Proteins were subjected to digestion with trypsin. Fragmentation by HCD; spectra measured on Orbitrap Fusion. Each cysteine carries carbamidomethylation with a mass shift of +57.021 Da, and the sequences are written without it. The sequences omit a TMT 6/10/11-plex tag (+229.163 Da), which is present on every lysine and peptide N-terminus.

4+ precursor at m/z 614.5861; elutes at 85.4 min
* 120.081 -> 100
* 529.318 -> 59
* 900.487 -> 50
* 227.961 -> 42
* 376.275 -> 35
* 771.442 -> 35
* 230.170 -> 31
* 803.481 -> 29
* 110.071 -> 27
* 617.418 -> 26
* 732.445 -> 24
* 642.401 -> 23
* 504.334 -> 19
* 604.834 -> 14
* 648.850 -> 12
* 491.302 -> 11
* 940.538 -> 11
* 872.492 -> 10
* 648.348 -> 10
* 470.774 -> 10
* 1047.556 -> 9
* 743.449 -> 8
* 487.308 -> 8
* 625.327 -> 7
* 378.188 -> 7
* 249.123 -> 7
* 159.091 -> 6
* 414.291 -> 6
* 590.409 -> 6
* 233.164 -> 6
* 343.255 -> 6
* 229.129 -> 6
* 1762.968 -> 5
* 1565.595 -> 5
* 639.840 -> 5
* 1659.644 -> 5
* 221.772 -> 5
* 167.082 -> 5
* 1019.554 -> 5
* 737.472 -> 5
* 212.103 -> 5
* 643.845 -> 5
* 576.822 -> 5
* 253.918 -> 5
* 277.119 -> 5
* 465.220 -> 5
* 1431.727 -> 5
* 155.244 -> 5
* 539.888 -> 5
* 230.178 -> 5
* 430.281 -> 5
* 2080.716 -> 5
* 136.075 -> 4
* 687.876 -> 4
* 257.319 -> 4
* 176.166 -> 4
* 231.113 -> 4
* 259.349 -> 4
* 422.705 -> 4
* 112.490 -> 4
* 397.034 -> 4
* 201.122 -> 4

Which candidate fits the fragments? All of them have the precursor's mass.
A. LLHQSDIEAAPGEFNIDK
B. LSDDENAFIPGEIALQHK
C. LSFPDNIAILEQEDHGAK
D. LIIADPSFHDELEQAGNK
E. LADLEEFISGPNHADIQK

LADLEEFISGPNHADIQK, option E.

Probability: 0.99
Matched peaks:
376.275: y1
504.334: y2
617.418: y3
732.445: y4
803.481: y5
940.538: y6
470.774: y6++
604.834: y9++
648.348: y10++
343.255: b1
414.291: b2
529.318: b3
642.401: b4
771.442: b5
900.487: b6
1047.556: b7
487.308: y2-NH3
639.840: y10-NH3++
743.449: a5
872.492: a6
1019.554: a7
201.122: int(IS)
212.103: int(PN)
249.123: int(EF-CO)
277.119: int(EF)
110.071: H immonium
120.081: F immonium
230.170: intact tag
648.850: y10++ isotope